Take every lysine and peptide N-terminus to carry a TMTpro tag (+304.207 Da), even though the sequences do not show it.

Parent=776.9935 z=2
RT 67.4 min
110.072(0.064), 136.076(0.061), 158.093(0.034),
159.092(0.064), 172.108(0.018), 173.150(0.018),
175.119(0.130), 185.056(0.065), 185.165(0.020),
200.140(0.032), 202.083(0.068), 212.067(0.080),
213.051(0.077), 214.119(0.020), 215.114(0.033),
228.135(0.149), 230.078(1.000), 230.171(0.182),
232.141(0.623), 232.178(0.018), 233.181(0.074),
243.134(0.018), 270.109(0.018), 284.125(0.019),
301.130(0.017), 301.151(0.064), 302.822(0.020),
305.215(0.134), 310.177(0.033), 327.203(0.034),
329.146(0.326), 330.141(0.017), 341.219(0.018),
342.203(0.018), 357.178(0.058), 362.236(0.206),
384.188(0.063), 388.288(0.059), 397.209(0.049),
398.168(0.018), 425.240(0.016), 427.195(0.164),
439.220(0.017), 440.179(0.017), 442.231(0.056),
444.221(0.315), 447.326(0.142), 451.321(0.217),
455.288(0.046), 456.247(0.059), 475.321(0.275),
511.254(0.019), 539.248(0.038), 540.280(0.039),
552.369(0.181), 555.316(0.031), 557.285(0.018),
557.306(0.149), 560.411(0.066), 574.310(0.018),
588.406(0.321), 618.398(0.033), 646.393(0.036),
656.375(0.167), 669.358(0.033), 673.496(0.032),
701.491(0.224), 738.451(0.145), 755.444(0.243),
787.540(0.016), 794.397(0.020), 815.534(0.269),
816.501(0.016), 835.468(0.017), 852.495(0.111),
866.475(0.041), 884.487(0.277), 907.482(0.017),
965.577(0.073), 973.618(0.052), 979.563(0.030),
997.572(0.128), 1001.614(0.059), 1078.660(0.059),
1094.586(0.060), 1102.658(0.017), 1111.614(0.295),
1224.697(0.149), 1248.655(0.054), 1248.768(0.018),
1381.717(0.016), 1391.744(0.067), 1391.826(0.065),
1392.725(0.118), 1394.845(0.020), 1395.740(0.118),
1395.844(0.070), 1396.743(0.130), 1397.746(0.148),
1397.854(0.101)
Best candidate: GILLNWTK (prob. 99%)
Modifications: only the fixed ones; Elemental formula: C61[13C]14H123N13[15N]4O17; Theoretical neutral mass: 1551.9634 Da; Error: +5.8 ppm; Matched intensity: 28%; Backbone bonds with an ion: 7 of 7; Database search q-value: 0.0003; Stretches of unproven order: none
What each peak is: 159.092 (imm. W) | 305.215 (cleaved tag) | 341.219 (int LLN) | 362.236 (b1) | 447.326 (a2) | 451.321 (y1) | 475.321 (b2) | 552.369 (y2) | 560.411 (a3) | 588.406 (b3) | 673.496 (a4) | 701.491 (b4) | 738.451 (y3) | 787.540 (a5) | 815.534 (b5) | 835.468 (y4-NH3) | 852.495 (y4) | 965.577 (y5) | 973.618 (a6) | 1001.614 (b6) | 1078.660 (y6) | 1102.658 (b7)

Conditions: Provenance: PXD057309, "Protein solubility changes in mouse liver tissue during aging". This one is from Mus musculus. Recorded for this sample: run type: fraction series; material: liver; fraction: 22. The proteins were cleaved with trypsin. Instrument: Orbitrap Exploris 480, HCD.